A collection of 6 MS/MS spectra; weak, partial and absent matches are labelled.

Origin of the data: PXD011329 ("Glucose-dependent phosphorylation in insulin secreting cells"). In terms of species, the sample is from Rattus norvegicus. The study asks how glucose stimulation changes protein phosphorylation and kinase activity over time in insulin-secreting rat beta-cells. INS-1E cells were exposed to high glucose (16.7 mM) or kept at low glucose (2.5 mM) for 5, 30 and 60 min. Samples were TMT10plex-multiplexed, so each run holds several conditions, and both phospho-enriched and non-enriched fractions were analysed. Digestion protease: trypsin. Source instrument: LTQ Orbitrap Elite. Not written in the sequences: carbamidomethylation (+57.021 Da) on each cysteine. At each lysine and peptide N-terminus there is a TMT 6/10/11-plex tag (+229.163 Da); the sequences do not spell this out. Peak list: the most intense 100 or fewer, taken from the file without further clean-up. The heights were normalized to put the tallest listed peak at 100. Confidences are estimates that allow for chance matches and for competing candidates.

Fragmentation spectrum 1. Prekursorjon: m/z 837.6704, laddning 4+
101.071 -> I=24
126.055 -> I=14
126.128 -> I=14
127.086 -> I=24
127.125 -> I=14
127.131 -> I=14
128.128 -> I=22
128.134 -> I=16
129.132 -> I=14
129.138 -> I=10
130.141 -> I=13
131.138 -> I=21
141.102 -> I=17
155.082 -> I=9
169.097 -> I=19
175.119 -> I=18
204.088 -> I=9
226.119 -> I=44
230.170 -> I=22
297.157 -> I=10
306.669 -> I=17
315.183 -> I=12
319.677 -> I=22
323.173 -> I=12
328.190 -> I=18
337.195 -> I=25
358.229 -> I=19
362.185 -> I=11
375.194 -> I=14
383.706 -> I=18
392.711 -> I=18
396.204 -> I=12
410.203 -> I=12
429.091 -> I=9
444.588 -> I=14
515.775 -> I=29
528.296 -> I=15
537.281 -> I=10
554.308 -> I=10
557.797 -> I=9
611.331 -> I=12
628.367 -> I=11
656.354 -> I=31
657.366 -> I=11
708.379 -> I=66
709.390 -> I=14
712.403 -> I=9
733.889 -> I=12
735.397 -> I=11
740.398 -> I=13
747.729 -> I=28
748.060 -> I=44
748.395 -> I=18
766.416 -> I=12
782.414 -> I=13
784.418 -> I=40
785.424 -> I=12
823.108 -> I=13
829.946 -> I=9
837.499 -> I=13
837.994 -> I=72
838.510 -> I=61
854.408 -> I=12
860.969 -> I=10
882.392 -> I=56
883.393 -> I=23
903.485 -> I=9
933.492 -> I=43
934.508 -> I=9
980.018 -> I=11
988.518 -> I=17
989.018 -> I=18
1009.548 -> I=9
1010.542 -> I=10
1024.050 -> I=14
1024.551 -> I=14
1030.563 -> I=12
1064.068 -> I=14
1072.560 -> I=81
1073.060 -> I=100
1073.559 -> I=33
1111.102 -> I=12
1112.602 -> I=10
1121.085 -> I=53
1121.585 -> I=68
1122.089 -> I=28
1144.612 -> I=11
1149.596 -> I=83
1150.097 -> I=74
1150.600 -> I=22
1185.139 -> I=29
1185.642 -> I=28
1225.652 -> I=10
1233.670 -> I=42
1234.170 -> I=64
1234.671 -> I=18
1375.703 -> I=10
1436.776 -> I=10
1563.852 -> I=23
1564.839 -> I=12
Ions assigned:
175.119 y1
554.308 y5
611.331 y6
708.379 y7
933.492 y9
1030.563 y10
515.775 y10++
733.889 y15++
782.414 y16++
988.518 y19++
1024.050 y20++
1072.560 y21++
1121.085 y22++
747.729 y22+++
1149.596 y23++
1185.139 y24++
358.229 b1
882.392 b5
537.281 y5-NH3
410.203 y8-NH3++
980.018 y19-NH3++
1064.068 y21-NH3++
528.296 b3-H3PO4
656.354 b4-H3PO4
784.418 b5-H3PO4
1009.548 b8-H3PO4
127.086 internal-GP-CO
141.102 internal-PA-CO
155.082 internal-GP
169.097 internal-PA
226.119 internal-QP
297.157 internal-QPA
323.173 internal-PPQ
101.071 imm(Q)
230.170 cleaved tag
126.128 tag reporter
127.125 tag reporter
127.131 tag reporter
128.128 tag reporter
128.134 tag reporter
129.132 tag reporter
129.138 tag reporter
130.141 tag reporter
131.138 tag reporter
748.060 y22+++ isotope
748.395 y22+++ 2nd isotope
785.424 b5-H3PO4 isotope
883.393 b5 isotope
989.018 y19++ isotope
1024.551 y20++ isotope
1073.060 y21++ isotope
1073.559 y21++ 2nd isotope
1121.585 y22++ isotope
1122.089 y22++ 2nd isotope
1150.097 y23++ isotope
1150.600 y23++ 2nd isotope
1185.642 y24++ isotope
Peptide call: QTS(ph)QQPAGPPAQQRPPPQGGPPQPGPGPQR
Conf.: possible, 55%
Next best: QT(ph)SQQPAGPPAQQRPPPQGGPPQPGPGPQR (possible, 40%)

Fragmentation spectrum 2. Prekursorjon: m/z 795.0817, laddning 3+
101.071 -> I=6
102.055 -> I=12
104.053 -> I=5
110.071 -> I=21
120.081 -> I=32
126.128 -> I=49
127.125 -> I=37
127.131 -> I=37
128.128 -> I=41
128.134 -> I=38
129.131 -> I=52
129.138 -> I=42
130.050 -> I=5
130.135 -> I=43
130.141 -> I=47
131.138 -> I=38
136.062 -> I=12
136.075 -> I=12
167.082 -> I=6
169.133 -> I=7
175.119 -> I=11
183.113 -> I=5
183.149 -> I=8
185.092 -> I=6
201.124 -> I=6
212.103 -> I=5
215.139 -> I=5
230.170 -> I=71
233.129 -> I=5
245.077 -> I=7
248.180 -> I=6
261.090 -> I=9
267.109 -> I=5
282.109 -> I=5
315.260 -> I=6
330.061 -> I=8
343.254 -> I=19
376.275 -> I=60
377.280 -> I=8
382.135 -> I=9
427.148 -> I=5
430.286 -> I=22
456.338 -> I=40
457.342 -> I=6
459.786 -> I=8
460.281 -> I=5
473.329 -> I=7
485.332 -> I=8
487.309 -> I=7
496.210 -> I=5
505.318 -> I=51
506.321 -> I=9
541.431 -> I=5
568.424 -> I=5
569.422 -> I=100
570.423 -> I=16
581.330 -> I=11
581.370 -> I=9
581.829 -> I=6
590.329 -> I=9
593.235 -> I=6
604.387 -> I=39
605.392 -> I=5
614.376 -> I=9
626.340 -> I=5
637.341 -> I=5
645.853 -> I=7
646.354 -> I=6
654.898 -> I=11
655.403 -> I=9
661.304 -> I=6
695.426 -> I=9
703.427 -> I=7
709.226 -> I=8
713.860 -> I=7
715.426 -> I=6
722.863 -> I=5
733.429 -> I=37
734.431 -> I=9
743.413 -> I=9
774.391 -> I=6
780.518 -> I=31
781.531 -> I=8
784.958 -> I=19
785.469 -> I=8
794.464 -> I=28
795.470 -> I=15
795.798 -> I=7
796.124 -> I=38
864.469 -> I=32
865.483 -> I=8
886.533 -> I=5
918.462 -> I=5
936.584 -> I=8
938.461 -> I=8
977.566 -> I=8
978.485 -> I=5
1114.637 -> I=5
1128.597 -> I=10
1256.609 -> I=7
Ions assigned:
376.275 y1
505.318 y2
604.387 y3
733.429 y4
864.469 y5
343.254 b1
456.338 b2
569.422 b3
780.518 b5
487.309 y2-H2O
315.260 a1
541.431 a3
212.103 internal-PN
245.077 internal-DE
261.090 internal-ME
101.071 imm(Q)
102.055 imm(E)
104.053 imm(M)
230.170 cleaved tag
126.128 tag reporter
127.125 tag reporter
127.131 tag reporter
128.128 tag reporter
128.134 tag reporter
129.131 tag reporter
129.138 tag reporter
130.135 tag reporter
130.141 tag reporter
131.138 tag reporter
377.280 y1 isotope
457.342 b2 isotope
506.321 y2 isotope
570.423 b3 isotope
605.392 y3 isotope
734.431 y4 isotope
Peptide call: ILLPNS(ph)SQDELMEVEK
Conf.: possible, 60%
Next best: ILLPNSS(ph)QDELMEVEK (unlikely, 35%)

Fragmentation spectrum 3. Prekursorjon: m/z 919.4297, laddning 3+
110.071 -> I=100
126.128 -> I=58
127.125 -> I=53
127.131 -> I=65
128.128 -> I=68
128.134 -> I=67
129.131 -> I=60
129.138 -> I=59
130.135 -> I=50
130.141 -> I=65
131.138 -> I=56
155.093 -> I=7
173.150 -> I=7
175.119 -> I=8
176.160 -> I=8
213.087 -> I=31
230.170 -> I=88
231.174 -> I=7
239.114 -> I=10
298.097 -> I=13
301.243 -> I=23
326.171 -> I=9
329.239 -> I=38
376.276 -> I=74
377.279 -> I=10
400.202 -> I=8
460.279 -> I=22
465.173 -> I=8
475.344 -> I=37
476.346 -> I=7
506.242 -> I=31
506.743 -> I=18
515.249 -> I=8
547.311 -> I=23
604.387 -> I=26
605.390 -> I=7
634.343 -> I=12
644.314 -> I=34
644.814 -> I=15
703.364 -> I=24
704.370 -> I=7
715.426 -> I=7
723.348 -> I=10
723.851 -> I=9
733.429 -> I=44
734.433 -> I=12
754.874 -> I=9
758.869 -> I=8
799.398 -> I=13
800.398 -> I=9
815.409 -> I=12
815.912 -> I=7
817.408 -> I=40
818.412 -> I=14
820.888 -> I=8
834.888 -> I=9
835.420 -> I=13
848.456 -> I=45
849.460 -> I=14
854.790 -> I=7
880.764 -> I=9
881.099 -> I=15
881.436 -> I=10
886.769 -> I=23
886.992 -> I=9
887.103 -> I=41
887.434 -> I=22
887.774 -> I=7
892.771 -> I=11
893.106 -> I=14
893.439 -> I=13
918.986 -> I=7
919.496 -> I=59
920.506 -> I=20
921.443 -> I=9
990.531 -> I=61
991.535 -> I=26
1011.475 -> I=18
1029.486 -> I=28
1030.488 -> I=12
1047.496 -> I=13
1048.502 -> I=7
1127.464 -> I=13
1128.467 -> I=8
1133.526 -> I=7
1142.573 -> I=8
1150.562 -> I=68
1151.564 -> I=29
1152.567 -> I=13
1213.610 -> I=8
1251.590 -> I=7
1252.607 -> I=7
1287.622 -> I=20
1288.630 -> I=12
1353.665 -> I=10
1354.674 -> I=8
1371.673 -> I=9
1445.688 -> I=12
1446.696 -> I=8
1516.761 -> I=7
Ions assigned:
376.276 y1
475.344 y2
604.387 y3
733.429 y4
848.456 y5
990.531 y7
1150.562 y8
1287.622 y9
644.314 y9++
1445.688 y11
723.348 y11++
758.869 y12++
815.409 y13++
921.443 y15++
329.239 b1
460.279 b2
547.311 b3
634.343 b4
1127.464 b8
1133.526 y8-NH3
703.364 b5-H3PO4
817.408 b6-H3PO4
1029.486 b8-H3PO4
1142.573 b9-H3PO4
1213.610 b10-H3PO4
1371.673 b12-H3PO4
754.874 b13-H3PO4++
834.888 b14-H3PO4++
301.243 a1
886.769 precursor-H3PO4+++
213.087 internal-PD
239.114 internal-TH
298.097 internal-HC
326.171 internal-PDL
110.071 imm(H)
230.170 cleaved tag
126.128 tag reporter
127.125 tag reporter
127.131 tag reporter
128.128 tag reporter
128.134 tag reporter
129.131 tag reporter
129.138 tag reporter
130.135 tag reporter
130.141 tag reporter
131.138 tag reporter
231.174 cleaved tag isotope
377.279 y1 isotope
476.346 y2 isotope
605.390 y3 isotope
644.814 y9++ isotope
704.370 b5-H3PO4 isotope
723.851 y11++ isotope
734.433 y4 isotope
815.912 y13++ isotope
818.412 b6-H3PO4 isotope
849.460 y5 isotope
887.103 precursor-H3PO4+++ isotope
887.434 precursor-H3PO4+++ 2nd isotope
887.774 precursor-H3PO4+++ 3rd isotope
991.535 y7 isotope
1030.488 b8-H3PO4 isotope
1128.467 b8 isotope
1151.564 y8 isotope
1152.567 y8 2nd isotope
1288.630 y9 isotope
1446.696 y11 isotope
Peptide call: VMSSS(ph)NPDLAGTHCAADEEVK
Conf.: probable, 95%
Next best: none found
Chemical formula: C105[13C]8H185N28[15N]2O43PS2
Error: +2.6 ppm

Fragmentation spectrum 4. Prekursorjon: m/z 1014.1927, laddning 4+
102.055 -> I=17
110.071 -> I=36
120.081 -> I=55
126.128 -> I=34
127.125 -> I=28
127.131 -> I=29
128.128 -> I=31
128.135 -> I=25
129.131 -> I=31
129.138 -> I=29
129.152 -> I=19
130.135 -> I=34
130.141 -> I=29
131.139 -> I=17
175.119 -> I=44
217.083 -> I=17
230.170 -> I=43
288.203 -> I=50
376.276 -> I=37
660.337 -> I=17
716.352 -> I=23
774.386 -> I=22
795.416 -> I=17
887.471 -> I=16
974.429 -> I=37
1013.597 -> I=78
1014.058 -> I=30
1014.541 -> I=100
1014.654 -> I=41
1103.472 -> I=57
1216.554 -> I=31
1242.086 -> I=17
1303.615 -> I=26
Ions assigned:
175.119 y1
288.203 y2
660.337 y5
774.386 y6
887.471 y7
1242.086 y22++
716.352 b4
974.429 b6
1103.472 b7
1216.554 b8
217.083 internal-SE
102.055 imm(E)
120.081 imm(F)
230.170 cleaved tag
126.128 tag reporter
127.125 tag reporter
127.131 tag reporter
128.128 tag reporter
128.135 tag reporter
129.131 tag reporter
129.138 tag reporter
130.135 tag reporter
130.141 tag reporter
131.139 tag reporter
Peptide call: NQEDEEEISTS(ph)PGVSEFVSDAFDACNLNQEDLR
Conf.: possible, 50%
Next best: NQEDEEEISTSPGVSEFVS(ph)DAFDACNLNQEDLR (unlikely, 15%); NQEDEEEISTSPGVS(ph)EFVSDAFDACNLNQEDLR (unlikely, 10%); NQEDEEEIST(ph)SPGVSEFVSDAFDACNLNQEDLR (unlikely, 5%)

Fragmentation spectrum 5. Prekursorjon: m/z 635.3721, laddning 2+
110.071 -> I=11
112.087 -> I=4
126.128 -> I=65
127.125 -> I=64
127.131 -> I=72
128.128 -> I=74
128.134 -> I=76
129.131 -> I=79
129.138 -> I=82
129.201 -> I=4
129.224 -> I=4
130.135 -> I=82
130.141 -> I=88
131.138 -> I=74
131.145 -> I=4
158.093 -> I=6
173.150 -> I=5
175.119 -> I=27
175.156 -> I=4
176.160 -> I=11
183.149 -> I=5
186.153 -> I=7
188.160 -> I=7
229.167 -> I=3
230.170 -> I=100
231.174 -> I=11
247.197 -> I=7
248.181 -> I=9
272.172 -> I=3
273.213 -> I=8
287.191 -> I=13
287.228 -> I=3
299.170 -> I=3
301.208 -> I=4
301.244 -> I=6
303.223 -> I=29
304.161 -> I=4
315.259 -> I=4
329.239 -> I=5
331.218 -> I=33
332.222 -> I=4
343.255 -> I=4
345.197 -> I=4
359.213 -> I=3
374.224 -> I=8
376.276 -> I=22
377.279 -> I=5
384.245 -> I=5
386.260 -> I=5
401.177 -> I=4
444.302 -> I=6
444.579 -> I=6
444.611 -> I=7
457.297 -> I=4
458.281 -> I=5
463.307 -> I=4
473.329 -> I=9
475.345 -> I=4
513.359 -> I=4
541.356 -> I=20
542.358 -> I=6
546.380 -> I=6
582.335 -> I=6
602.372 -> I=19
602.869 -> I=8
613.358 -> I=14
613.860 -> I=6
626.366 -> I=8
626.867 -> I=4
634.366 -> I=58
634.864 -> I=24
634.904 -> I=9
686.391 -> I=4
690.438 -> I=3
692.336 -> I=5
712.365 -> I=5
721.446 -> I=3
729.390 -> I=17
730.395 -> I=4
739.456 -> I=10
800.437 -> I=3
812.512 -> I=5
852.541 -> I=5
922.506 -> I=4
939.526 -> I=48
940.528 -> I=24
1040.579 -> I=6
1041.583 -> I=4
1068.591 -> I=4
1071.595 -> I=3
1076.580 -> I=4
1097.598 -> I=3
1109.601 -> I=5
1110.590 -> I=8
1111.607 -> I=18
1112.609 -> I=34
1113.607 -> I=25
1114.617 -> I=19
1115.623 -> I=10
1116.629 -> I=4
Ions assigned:
175.119 y1
304.161 y2
729.390 y6
939.526 y8
331.218 b1
541.356 b3
739.456 b5
852.541 b6
158.093 y1-NH3
401.177 y3-NH3
712.365 y6-NH3
922.506 y8-NH3
721.446 b5-H2O
303.223 a1
513.359 a3
626.366 precursor-H2O++
112.087 imm(R-NH3)
230.170 cleaved tag
126.128 tag reporter
127.125 tag reporter
127.131 tag reporter
128.128 tag reporter
128.134 tag reporter
129.131 tag reporter
129.138 tag reporter
130.135 tag reporter
130.141 tag reporter
131.138 tag reporter
131.145 tag reporter
231.174 cleaved tag isotope
332.222 b1 isotope
542.358 b3 isotope
626.867 precursor-H2O++ isotope
730.395 y6 isotope
940.528 y8 isotope
Peptide call: TPLPTLNER
Conf.: confident, 99%
Next best: none found
Chemical formula: C53[13C]4H97N14[15N]O17
Error: +0.4 ppm

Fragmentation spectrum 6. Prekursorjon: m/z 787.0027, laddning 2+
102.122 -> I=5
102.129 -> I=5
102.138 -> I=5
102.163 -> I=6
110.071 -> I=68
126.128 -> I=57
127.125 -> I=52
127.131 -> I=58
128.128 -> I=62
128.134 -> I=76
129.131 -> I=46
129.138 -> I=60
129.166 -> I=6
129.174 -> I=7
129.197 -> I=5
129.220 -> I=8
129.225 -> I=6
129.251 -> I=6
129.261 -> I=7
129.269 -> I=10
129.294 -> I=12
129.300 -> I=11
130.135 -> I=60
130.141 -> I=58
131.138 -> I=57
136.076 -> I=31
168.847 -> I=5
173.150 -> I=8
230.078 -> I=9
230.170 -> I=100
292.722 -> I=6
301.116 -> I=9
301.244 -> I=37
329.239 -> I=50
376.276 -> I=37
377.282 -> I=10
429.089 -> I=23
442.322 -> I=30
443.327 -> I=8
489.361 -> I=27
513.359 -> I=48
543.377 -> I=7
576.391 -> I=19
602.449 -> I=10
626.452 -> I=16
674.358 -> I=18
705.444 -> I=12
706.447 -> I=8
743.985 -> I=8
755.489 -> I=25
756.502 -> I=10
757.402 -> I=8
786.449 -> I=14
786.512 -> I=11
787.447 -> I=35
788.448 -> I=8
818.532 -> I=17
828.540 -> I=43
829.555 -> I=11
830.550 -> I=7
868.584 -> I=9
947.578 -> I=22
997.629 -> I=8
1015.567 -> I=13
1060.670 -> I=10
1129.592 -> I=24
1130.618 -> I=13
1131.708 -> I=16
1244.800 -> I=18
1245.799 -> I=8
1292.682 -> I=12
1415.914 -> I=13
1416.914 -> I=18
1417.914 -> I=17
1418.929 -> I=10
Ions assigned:
376.276 y1
489.361 y2
576.391 y3
705.444 y4
818.532 y5
947.578 y6
1131.708 y8
329.239 b1
442.322 b2
513.359 b3
626.452 b4
755.489 b5
868.584 b6
997.629 b7
301.244 a1
230.170 cleaved tag
126.128 tag reporter
127.125 tag reporter
127.131 tag reporter
128.128 tag reporter
128.134 tag reporter
129.131 tag reporter
129.138 tag reporter
130.135 tag reporter
130.141 tag reporter
131.138 tag reporter
377.282 y1 isotope
443.327 b2 isotope
706.447 y4 isotope
Peptide call: VLAIELESLK
Conf.: confident, 99%
Next best: none found
Chemical formula: C67[13C]8H131N13[15N]2O20
Error: +0.3 ppm